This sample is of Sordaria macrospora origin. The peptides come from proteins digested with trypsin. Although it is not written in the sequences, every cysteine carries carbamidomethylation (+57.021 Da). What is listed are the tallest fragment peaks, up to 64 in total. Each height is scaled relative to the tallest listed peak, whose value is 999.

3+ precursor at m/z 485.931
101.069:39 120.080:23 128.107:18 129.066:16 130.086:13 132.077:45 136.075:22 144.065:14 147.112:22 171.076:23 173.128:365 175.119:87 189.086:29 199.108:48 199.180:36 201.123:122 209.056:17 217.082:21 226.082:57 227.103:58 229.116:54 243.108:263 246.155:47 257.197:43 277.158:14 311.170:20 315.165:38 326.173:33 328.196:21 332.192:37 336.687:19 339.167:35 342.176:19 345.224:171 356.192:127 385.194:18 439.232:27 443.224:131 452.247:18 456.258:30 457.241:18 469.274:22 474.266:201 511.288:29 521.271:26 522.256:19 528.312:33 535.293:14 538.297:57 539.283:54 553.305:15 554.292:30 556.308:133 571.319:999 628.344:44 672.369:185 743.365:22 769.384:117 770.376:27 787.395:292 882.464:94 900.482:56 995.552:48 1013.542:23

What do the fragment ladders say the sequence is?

The precursor, m/z 485.931 with charge state 3+, has neutral mass 1454.771 Da.

y series (read from the C-terminus; start 19.018, water plus a proton):
y1 175.119: +156.101 = R
y2 246.155: +71.036 = A
y3 345.224: +99.069 = V
y4 474.266: +129.042 = E
y5 571.319: +97.053 = P
y6 672.369: +101.050 = T
y7 787.395: +115.026 = D
y8 900.482: +113.087 = L/I
Last y ion to whole peptide (MH+): 555.30 = unidentified residues

Take a proton (1.007) as the start and read the b series from the N-terminus:
b2 201.123: +200.116 = a mass that would fit L/I + S, or T + V
b3 315.165: +114.042 = N
b4 443.224: +128.059 = Q
b5 556.308: +113.084 = L/I

Partial sequence: [gap 200.116]NQLLDTPEVAR. Mass does not tell L from I, so L stands for either.

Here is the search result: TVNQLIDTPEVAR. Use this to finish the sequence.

TV weighs 200.116, for the gap of 200.116.
Calculated mass 1454.773 Da; observed 1454.771 Da.

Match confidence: confident, 99%
Assignments: y1 +R 175.119, y2 +A 246.155, y3 +V 345.224, y4 +E 474.266, y5 +P 571.319, y6 +T 672.369, y6++ 336.687, y7 +D 787.395, y8 +I 900.482, y12+++ 452.247, b2 +TV 201.123, b3 +N 315.165, b4 +Q 443.224, b5 +L 556.308, y3-NH3 328.196, y4-H2O 456.258, y4-NH3 457.241, y5-H2O 553.305, y5-NH3 554.292, y5-H2O++ 277.158, y7-H2O 769.384, y7-H2O++ 385.194, y8-H2O 882.464, y9-H2O 995.552, b5-H2O 538.297, b5-NH3 539.283, a2 173.128, a5 528.312, int(DT-CO) 189.086, int(TP) 199.108, int(DT) 217.082, int(PE) 227.103, int(ID) 229.116, int(NQ) 243.108, int(PEV) 326.173, int(VNQ) 342.176, int(NQL) 356.192, int(NQLI) 469.274, Q immonium 101.069